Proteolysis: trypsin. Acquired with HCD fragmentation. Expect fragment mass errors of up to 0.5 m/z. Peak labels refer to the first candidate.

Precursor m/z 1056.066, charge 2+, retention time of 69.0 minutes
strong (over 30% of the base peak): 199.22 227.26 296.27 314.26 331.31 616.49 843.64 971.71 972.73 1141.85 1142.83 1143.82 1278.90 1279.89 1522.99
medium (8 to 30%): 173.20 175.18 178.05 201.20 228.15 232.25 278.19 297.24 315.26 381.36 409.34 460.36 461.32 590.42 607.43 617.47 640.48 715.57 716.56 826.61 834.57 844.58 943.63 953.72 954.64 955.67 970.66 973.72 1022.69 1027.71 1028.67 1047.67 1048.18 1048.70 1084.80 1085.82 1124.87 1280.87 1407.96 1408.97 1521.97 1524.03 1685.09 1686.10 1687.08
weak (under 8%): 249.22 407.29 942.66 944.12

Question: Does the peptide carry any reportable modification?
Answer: Nope.

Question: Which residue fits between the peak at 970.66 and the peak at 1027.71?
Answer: The separation is 57.05, consistent with glycine (G) at residue mass 57.02.

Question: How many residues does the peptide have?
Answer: Peptide length = 19 residues.

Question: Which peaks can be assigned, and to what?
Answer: y1 = 175.18 | y2 = 232.25 | y3 = 331.31 | y4 = 460.36 | y6 = 616.49 | y7 = 715.57 | y8 = 843.64 | y9 = 971.71 | y10 = 1084.80 | y11 = 1141.85 | y12 = 1278.90 | y13 = 1407.96 | y14 = 1521.97 | y15 = 1685.09 | b2 = 227.26 | b3 = 314.26 | b5 = 590.42 | b8 = 970.66 | b9 = 1027.71 | y9-NH3 = 954.64 | b3-H2O = 296.27 | b4-H2O = 409.34 | a2 = 199.22 | a8 = 942.66 | y8-NH3 or b15++ = 826.61 | b8-NH3 or y9-H2O = 953.72 | y4 13C = 461.32 | y6 13C = 617.47 | y7 13C = 716.56 | y8 13C = 844.58 | y9-NH3 13C = 955.67

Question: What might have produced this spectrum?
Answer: LLSIYNEHGIQQVGVEVGR, probability 99%

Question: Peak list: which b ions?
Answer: b2, b3, b5, b8 and b9.

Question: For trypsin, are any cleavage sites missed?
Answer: The peptide contains none.